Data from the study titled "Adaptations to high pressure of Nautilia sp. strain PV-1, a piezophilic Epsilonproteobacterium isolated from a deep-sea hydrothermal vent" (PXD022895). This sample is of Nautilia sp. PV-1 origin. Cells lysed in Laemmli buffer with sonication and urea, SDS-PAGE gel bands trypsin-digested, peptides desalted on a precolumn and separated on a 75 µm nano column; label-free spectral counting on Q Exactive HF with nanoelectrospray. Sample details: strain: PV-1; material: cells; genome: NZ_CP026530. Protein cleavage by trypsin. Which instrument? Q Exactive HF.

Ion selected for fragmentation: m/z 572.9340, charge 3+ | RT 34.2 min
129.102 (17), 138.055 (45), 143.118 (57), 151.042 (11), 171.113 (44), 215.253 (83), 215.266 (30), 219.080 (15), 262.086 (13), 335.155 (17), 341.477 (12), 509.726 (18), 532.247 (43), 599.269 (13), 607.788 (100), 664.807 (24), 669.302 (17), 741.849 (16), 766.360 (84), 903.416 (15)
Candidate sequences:
1. GIAM[Oxidation]NPVDHPHGGGEGR [almost certain, 99%]
Mods: oxidation on M4
Precursor mass error: +0.2 ppm
Intensity explained: 68%
Bonds covered: 8 of 16
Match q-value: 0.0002
From protein: Large ribosomal subunit protein uL2 (rplB, B9L6N0)
Location: 223-239
Precursor neutral mass: 1715.780 Da
Ions assigned:
129.102 17 n/a
138.055 45 n/a
143.118 57 a2+
151.042 11 n/a
171.113 44 b2+
215.253 83 n/a
215.266 30 n/a
219.080 15 AM[Oxidation] internal
262.086 13 M[Oxidation]N internal
335.155 17 y7++
341.477 12 n/a
509.726 18 y10++
532.247 43 y6+
599.269 13 y12-NH3++
607.788 100 y12++
664.807 24 y13++
669.302 17 y7+
741.849 16 n/a
766.360 84 y8+
903.416 15 y9+